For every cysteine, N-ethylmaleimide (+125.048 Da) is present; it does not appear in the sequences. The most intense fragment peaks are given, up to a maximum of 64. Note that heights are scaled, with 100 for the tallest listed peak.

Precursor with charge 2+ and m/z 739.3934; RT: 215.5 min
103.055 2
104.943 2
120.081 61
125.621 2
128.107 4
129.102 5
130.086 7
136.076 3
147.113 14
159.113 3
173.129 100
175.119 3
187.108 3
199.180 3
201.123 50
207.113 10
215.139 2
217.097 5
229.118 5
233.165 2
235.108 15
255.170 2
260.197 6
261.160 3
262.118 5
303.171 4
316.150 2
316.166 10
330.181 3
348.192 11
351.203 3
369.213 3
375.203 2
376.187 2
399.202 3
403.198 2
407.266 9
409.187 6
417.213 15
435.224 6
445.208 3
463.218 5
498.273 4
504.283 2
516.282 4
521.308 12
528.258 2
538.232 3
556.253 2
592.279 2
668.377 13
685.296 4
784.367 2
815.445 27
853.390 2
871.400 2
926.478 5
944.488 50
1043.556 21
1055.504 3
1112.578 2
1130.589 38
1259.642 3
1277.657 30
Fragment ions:
147.113 y1
260.197 y2
407.266 y3
521.308 y4
668.377 y5
815.445 y6
944.488 y7
1043.556 y8
1130.589 y9
1277.657 y10
201.123 b2
348.192 b3
435.224 b4
129.102 y1-H2O
130.086 y1-NH3
504.283 y4-NH3
926.478 y7-H2O
1112.578 y9-H2O
1259.642 y10-H2O
330.181 b3-H2O
417.213 b4-H2O
516.282 b5-H2O
173.129 a2
159.113 internal SV-CO
187.108 internal SV
207.113 internal FS-CO
217.097 internal FS-H2O
229.118 internal VE
233.165 internal IF-CO
235.108 internal FS
261.160 internal IF
262.118 internal FN
316.150 internal SVE
375.203 internal NFI
376.187 internal VEF
409.187 internal FFN
463.218 internal FSVE
538.232 internal EFFN
556.253 internal FFNF
120.081 imm. F
Putative IDs:
  SIFSVEFFNFIK | 99%
PTMs: none; Molecular formula: C74H104N14O18; Precursor mass error: +4.7 ppm; Share of listed intensity explained: 89%; Backbone bonds with an ion: 10 of 11; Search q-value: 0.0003; Species: Drosophila melanogaster; Observed mass: 1476.772 Da

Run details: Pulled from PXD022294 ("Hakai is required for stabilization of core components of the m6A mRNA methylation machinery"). Species: Drosophila melanogaster. Experimental condition: strain: S2R+; material: cells; genotype: control knockdown (lacZ dsRNA). Protein digestion was performed with trypsin. The spectra come from Q Exactive Plus, and fragmentation was by HCD.